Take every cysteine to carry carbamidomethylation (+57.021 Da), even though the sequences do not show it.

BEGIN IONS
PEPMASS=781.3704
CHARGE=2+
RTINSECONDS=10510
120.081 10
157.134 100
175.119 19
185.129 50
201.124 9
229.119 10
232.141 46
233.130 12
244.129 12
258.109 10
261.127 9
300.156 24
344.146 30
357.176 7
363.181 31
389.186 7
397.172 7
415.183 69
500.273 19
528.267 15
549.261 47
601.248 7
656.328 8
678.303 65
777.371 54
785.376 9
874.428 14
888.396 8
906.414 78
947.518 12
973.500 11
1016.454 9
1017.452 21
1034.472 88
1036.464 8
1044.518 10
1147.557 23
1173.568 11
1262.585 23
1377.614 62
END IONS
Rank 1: AIDDLQEVEWMGR 0.99
PTMs: none; Calculated mass: 1560.7242 Da; Matched intensity: 89%; Backbone bonds with an ion: 11 of 12; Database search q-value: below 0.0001; Order not shown by the fragments: A1-I2
Fragment annotation: {"a2": 157.134, "y1": 175.119, "b2": 185.129, "internal ID-CO": 201.124, "internal ID": 229.119, "y2": 232.141, "internal QE": 258.109, "b3": 300.156, "internal IDD": 344.146, "internal DLQ": 357.176, "y3": 363.181, "y6²⁺": 389.186, "b4-H2O": 397.172, "b4": 415.183, "a5": 500.273, "b5": 528.267, "y4": 549.261, "b6": 656.328, "y5": 678.303, "y6": 777.371, "b7": 785.376, "y7-H2O": 888.396, "y7": 906.414, "y8-H2O": 1016.454, "y8-NH3": 1017.452, "y8": 1034.472, "y9": 1147.557, "y10": 1262.585, "y11": 1377.614}

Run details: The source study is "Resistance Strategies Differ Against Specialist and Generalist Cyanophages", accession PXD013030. Recorded for this sample: organism: Synechococcus; treatment: cyanophage infection. Digestion protease: trypsin. Which instrument and fragmentation? Q Exactive and HCD.